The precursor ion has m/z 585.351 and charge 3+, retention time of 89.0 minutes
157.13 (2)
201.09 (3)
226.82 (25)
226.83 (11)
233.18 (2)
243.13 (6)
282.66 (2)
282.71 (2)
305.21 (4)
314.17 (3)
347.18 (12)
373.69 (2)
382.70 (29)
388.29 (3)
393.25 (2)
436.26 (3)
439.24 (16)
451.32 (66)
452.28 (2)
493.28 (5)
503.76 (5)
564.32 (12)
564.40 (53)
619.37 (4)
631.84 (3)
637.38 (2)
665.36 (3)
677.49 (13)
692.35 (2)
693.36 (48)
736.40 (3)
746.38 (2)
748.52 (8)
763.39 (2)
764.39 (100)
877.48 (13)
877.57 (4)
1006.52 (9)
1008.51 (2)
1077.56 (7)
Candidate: (+304.21)-GAIEMAEAILK(+304.21) [0.99]
PTMs: a TMTpro tag on the N-terminus and a TMTpro tag on K11; Chemical formula: C66[13C]14H138N14[15N]4O22S; Calculated mass: 1753.0305 Da; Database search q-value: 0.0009; Protein match: Malate dehydrogenase (mdh, A0A161PU21); Position in protein: 235-245; Protein's organism: Bdellovibrio bacteriovorus; Observed mass: 1753.031 Da
Peak annotations: 282.71 [y(2)^2]; 305.21 [cleaved tag]; 314.17 [int. AIE]; 451.32 [y(1)]; 564.40 [y(2)]; 677.49 [y(3)]; 748.52 [y(4)]; 877.48 [b(6)]; 877.57 [y(5)]; 1006.52 [b(7)]; 1077.56 [b(8)]

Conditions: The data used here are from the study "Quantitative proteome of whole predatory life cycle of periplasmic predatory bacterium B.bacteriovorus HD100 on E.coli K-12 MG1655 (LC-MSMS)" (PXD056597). Biological source: Bdellovibrio bacteriovorus HD100. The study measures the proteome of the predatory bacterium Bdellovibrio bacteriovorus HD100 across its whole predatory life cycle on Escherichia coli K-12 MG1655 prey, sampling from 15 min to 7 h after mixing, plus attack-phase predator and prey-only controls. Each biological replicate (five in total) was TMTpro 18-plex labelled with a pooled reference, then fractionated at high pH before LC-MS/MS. Sample conditions: strain: HD100 and K-12 MG1655; material: cell pellet; genotype: wild type; medium: Ca/HEPES buffer. The proteins were cleaved with trypsin. What were the spectra measured on? Orbitrap Fusion Lumos.